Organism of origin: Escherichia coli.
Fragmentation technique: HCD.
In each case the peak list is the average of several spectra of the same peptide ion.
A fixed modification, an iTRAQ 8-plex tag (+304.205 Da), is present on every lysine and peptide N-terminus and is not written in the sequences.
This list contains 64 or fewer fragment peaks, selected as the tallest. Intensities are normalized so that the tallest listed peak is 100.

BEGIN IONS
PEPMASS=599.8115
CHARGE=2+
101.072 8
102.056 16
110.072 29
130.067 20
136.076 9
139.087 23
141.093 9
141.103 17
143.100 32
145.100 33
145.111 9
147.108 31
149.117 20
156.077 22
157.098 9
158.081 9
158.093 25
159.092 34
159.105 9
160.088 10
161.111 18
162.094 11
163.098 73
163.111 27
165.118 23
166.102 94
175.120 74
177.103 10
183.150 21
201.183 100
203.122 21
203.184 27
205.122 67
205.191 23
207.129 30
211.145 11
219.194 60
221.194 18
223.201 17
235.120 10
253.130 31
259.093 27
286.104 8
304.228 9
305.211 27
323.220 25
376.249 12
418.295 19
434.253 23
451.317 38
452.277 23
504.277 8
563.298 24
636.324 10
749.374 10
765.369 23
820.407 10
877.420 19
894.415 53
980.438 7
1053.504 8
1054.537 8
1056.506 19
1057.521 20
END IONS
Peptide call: EEWAGFR (confident)
Modified residues: only the fixed ones | Bonds covered: 6 of 6 | Species: Escherichia coli | Residues whose order the peaks leave open: none
Ion assignments:
  102.056 imm. E
  158.093 y1-NH3
  159.092 imm. W
  175.120 y1
  305.211 whole tag
  434.253 b1
  563.298 b2
  636.324 y5
  749.374 b3
  765.369 y6
  820.407 b4
  877.420 b5